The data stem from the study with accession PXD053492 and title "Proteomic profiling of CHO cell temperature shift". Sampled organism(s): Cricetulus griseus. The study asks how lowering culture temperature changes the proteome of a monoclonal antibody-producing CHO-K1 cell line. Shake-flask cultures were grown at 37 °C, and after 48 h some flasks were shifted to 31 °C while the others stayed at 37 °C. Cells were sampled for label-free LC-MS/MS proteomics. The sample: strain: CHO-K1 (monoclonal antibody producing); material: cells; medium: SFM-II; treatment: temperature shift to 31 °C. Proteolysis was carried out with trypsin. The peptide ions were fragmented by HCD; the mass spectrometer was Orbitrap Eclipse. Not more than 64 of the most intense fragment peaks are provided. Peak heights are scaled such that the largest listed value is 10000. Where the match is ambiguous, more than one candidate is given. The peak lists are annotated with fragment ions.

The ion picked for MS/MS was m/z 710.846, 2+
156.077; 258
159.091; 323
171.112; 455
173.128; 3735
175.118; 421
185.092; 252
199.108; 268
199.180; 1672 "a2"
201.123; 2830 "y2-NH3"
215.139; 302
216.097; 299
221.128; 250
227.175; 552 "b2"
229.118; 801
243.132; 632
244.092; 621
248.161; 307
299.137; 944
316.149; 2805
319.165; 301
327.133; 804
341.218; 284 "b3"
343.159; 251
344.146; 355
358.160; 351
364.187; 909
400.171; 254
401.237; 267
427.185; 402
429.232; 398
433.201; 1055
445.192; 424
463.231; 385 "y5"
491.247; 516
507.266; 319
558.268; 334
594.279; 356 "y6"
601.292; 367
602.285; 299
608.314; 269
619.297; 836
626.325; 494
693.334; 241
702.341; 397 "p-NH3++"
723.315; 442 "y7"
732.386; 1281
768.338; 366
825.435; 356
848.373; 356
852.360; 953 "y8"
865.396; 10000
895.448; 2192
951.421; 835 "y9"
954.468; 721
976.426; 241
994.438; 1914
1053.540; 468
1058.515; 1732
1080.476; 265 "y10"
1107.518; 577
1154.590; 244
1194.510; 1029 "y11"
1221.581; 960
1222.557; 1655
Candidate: LINEVEEMGGMAK
Assignment confidence: highly likely, 90%
Lower-ranked matches: nothing close
Modifications: none; Calculated monoisotopic mass: 1419.6738 Da; Explained intensity: 18%; Cleavages seen: 7 of 12; Order not shown by the fragments: G9-K13